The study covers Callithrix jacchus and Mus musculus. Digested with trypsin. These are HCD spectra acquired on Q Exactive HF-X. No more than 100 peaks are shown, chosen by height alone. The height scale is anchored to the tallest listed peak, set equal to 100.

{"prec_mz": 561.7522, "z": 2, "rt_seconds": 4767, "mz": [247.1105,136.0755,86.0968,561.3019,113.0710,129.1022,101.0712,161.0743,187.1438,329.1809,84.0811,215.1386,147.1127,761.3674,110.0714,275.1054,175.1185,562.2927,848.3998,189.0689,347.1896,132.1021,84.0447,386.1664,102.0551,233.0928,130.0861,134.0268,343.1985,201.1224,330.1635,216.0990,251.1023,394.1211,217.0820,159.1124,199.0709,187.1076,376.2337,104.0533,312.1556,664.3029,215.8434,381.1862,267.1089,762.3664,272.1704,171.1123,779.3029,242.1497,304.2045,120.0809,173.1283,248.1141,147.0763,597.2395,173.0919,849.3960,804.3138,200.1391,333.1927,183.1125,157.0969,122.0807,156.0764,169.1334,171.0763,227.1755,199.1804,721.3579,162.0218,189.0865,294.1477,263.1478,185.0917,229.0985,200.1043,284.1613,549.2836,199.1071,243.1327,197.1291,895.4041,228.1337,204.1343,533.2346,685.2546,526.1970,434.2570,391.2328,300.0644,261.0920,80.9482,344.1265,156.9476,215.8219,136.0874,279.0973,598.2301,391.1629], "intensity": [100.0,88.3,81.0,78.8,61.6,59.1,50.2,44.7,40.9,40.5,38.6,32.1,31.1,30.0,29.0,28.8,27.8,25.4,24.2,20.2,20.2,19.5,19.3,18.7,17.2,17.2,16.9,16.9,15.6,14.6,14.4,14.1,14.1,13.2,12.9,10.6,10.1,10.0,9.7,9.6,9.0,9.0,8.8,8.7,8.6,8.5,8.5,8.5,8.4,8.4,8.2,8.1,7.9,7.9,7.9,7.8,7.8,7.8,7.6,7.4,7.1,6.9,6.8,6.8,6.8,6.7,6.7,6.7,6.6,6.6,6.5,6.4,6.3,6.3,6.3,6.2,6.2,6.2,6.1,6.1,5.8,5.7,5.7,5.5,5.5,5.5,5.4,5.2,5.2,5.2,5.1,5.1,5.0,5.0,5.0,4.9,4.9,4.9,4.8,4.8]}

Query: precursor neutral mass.
Mass (neutral) 1121.490 Da, computed as (m/z − 1.00728) × 2.

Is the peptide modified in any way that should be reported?
Yes. To report: carboxymethylation on C1.

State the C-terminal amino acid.
Lysine (K).

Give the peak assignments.
- 84.0811: immonium K-NH3
- 86.0968: immonium L/I
- 129.1022: y1-H2O
- 130.0861: y1-NH3
- 134.0268: a1
- 147.1127: y1
- 247.1105: a2
- 248.1141: a2 iso1
- 275.1054: b2
- 344.1265: b3-H2O
- 381.1862: y7++
- 434.2570: y4
- 549.2836: y5
- 664.3029: y6
- 761.3674: y7
- 762.3664: y7 iso1
- 848.3998: y8
- 849.3960: y8 iso1

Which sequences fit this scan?
C[Carboxymethyl]LSPDDSTVK
Probability: 0.99